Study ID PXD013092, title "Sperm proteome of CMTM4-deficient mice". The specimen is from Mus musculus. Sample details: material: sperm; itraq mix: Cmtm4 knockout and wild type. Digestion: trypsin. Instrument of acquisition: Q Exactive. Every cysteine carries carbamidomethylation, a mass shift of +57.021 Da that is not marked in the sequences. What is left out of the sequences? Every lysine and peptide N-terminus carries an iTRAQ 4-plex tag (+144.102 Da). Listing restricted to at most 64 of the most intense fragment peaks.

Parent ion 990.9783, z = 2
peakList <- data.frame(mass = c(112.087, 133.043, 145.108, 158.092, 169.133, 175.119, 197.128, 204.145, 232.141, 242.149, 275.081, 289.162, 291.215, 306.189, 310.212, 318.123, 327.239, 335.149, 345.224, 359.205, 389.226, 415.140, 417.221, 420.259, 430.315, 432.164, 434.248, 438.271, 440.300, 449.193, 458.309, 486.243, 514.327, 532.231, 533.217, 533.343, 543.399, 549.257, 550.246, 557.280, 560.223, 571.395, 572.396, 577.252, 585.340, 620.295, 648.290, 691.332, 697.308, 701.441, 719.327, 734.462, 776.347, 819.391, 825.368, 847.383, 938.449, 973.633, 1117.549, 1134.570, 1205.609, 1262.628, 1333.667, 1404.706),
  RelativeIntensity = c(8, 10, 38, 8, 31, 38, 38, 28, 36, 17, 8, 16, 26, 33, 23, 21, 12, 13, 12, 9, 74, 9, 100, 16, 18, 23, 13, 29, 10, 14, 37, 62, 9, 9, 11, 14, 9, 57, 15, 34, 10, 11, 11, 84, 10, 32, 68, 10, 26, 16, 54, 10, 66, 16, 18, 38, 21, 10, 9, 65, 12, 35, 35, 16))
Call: SGQCAAGAPVLQFTNCR
Confidence: almost certain, 99%
Monoisotopic mass: 1979.9428 Da
Precursor error: -0.4 ppm
Bond coverage: 14 of 16
Protein match: N-acetylglucosamine-6-phosphate deacetylase (Amdhd2, Q8JZV7)
Organism: Mus musculus
Measured neutral mass: 1979.942 Da
Peak annotations: imm. R-NH3 at 112.087; imm. C(cam) at 133.043; whole tag at 145.108; y1-NH3 at 158.092; PV-CO internal at 169.133; y1 at 175.119; PV internal at 197.128; a1 at 204.145; b1 at 232.141; LQ internal at 242.149; NC internal at 275.081; b2 at 289.162; PVL internal at 310.212; y2-NH3 at 318.123; y2 at 335.149; a3 at 389.226; b3 at 417.221; y3-NH3 at 432.164; PVLQ internal at 438.271; y3 at 449.193; y4-H2O at 532.231; y4-NH3 at 533.217; a4 at 549.257; b4-NH3 at 560.223; b4 at 577.252; PVLQF internal at 585.340; a5 at 620.295; b5 at 648.290; a6 at 691.332; y5 at 697.308; b6 at 719.327; b7 at 776.347; a8 at 819.391; y6 at 825.368; b8 at 847.383; y7 at 938.449; y9-NH3 at 1117.549; y9 at 1134.570; y10 at 1205.609; y11 at 1262.628; y12 at 1333.667; y13 at 1404.706